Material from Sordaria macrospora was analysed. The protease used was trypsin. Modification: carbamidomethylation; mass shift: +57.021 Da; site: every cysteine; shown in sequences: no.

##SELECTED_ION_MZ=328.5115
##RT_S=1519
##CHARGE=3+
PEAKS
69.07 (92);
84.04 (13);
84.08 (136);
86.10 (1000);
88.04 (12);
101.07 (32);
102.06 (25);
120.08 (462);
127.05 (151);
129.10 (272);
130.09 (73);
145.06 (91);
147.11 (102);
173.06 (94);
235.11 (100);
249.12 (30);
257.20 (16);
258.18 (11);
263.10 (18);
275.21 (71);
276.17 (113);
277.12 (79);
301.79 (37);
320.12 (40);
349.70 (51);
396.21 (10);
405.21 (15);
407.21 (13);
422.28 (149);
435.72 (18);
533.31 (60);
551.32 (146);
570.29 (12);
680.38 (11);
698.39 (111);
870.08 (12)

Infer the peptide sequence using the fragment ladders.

A neutral mass of 982.513 Da follows from the precursor at m/z 328.5115 with charge 3+.

Starting from water plus a proton (19.018), the y series reads from the C-terminus:
y1 147.11: +128.09 = K
y2 275.21: +128.10 = K
y3 422.28: +147.07 = F
y4 551.32: +129.04 = E
y5 698.39: +147.07 = F
Last y -> MH+ (whole peptide): 285.13 = perhaps E + R, or V + W (order unknown)

Combined: [285.13]FEFKK. These steps give only the mass of each gap.

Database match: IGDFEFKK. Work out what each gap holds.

285.13: IGD, 285.132 by calculation
Peptide mass: 982.512 Da (calculated).

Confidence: 0.99
Peak assignments:
m/z 86.10: imm L/I
m/z 120.08: imm F
m/z 129.10: y1-H2O
m/z 422.28: y3
m/z 551.32: y4
m/z 84.08: imm K-NH3
m/z 276.17: int FK
m/z 698.39: y5
m/z 147.11: y1
m/z 235.11: int DF-CO
m/z 173.06: int GD
m/z 145.06: int GD-CO
m/z 277.12: int FE
m/z 130.09: y1-NH3
m/z 275.21: y2
m/z 533.31: y4-H2O
m/z 349.70: y5^2
m/z 320.12: int GDF
m/z 249.12: int FE-CO
m/z 102.06: imm E
m/z 435.72: y7^2
m/z 263.10: int DF
m/z 257.20: y2-H2O
m/z 405.21: int EFK
m/z 407.21: y6^2
m/z 84.04: imm E-H2O
m/z 88.04: imm D
m/z 258.18: y2-NH3
m/z 680.38: y5-H2O